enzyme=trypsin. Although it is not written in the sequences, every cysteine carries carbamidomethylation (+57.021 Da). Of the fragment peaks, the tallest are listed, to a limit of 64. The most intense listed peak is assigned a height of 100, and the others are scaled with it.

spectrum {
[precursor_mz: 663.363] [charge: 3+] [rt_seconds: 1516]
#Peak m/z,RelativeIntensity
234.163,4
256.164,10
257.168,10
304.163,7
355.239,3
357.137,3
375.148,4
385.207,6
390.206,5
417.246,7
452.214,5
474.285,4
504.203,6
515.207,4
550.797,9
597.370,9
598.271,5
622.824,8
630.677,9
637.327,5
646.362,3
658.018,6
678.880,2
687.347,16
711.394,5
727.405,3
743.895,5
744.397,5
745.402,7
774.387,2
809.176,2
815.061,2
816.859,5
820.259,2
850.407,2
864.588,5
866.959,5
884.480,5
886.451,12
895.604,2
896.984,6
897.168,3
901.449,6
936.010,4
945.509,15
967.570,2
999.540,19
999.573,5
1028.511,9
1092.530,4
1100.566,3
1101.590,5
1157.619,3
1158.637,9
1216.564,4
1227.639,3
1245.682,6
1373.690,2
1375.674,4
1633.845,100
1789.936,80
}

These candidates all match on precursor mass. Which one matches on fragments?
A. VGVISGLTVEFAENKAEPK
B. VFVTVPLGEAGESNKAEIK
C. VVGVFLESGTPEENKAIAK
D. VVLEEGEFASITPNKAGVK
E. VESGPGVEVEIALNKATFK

Best fit: C

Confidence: very high
Marked peaks: y9 999.540, y10²⁺ 550.797, y11 1157.619, y12²⁺ 622.824, y13 1373.690, y13²⁺ 687.347, y14²⁺ 743.895, y15 1633.845, y16²⁺ 866.959, y17 1789.936, b3 256.164, b4 355.239, y8-H2O 884.480, y12-NH3 1227.639, y17-H2O²⁺ 886.451, y18-H2O²⁺ 936.010, b6-H2O 597.370, internal GVF 304.163, internal ESGT 375.148, internal GVFL 417.246, y14²⁺ iso1 744.397